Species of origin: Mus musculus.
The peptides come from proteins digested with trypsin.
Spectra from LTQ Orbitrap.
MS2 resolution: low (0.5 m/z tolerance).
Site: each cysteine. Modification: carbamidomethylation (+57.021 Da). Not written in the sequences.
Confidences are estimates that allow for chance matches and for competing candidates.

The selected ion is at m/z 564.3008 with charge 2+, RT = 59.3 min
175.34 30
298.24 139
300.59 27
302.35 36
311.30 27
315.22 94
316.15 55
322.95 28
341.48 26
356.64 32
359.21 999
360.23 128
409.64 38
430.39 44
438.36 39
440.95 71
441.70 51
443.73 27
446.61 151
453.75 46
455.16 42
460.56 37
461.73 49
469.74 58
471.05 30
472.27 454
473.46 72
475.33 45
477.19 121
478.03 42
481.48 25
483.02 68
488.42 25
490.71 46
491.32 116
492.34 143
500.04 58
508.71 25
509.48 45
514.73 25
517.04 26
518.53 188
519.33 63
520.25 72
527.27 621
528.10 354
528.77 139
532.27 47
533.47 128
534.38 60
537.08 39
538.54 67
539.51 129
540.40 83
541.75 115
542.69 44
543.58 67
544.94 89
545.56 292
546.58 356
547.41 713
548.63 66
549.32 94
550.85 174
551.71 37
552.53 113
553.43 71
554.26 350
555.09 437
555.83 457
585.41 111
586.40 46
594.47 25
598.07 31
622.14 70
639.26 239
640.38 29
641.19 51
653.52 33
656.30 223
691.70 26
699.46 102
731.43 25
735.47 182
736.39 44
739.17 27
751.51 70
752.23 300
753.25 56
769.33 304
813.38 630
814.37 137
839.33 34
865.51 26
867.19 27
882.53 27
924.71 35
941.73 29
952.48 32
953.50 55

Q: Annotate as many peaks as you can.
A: 359.21 y3; 472.27 y4; 585.41 y5; 699.46 y6; 813.38 y7; 315.22 b2; 656.30 b5; 769.33 b6; 953.50 b8; 298.24 b2-NH3; 639.26 b5-NH3; 555.09 prec-H2O^2; 360.23 y3+i; 473.46 y4+i; 586.40 y5+i; 640.38 b5-NH3+i; 814.37 y7+i

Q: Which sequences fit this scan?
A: WQNNLLPSR
Estimated probability: 0.90

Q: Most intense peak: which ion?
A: Peak at m/z 359.21, assigned y3: the last 3 residues (PSR), charge 1+.

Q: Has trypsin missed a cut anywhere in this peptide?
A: Missed sites: 0.

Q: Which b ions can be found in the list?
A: b2, b5, b6 and b8.

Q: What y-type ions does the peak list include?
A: y3, y4, y5, y6 and y7.